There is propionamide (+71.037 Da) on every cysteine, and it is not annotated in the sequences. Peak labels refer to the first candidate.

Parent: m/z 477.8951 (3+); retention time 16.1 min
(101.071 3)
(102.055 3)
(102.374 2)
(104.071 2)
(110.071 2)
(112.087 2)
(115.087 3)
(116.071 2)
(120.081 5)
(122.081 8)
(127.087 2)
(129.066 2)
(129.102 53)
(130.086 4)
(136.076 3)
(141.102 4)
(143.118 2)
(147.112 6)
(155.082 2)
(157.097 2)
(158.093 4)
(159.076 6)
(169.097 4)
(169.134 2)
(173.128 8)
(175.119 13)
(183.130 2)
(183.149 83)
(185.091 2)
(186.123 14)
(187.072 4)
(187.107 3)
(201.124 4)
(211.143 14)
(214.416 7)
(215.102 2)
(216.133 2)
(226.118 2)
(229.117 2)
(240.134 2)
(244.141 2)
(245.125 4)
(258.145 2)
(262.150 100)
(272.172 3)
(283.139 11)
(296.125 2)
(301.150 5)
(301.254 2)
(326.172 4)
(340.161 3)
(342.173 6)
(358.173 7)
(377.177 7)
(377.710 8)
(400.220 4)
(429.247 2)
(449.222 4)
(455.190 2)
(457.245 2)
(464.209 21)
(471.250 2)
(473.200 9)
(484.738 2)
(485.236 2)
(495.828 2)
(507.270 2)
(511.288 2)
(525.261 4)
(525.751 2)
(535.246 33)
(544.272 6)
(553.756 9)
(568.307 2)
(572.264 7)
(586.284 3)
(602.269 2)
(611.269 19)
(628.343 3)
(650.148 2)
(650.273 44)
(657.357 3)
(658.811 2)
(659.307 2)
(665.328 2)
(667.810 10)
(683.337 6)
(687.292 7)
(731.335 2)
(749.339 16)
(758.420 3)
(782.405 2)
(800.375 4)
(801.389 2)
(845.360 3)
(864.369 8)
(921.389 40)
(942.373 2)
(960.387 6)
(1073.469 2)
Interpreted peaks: 175.119 y1, 262.150 y2, 377.177 y3, 464.209 y4, 535.246 y5, 650.273 y6, 749.339 y7, 864.369 y8, 921.389 y9, 553.756 y11^2+, 611.269 y12^2+, 667.810 y13^2+, 211.143 b2, 326.172 b3, 511.288 b5, 568.307 b6, 683.337 b7, 342.173 b7^2+, 782.405 b8, 449.222 b9^2+, 484.738 b10^2+, 158.093 y1-NH3, 244.141 y2-H2O, 245.125 y2-NH3, 731.335 y7-H2O, 602.269 y12-H2O^2+, 658.811 y13-H2O^2+, 665.328 b7-H2O, 183.149 a2, 159.076 internal AS, 186.123 internal GK, 187.072 internal DA, 187.107 internal DV-CO, 201.124 internal ID-CO, 215.102 internal DV, 229.117 internal ID, 301.150 internal DGK, 358.173 internal DGKG, 400.220 internal KGDV, 112.087 immonium R-NH3, 485.236 b10^2+ isotope, 659.307 y13-H2O^2+ isotope
Match: PIDGKGDVDASDSR, probability 0.99
Mods: none
Formula: C57H94N18O25
Calculated monoisotopic mass: 1430.6638 Da
Intensity explained: 67%
Neutral mass: 1430.663 Da

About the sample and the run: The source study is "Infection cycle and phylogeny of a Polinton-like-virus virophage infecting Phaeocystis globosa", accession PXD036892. Sample conditions: method: Q Exactive HF. Digested with trypsin. These are HCD spectra.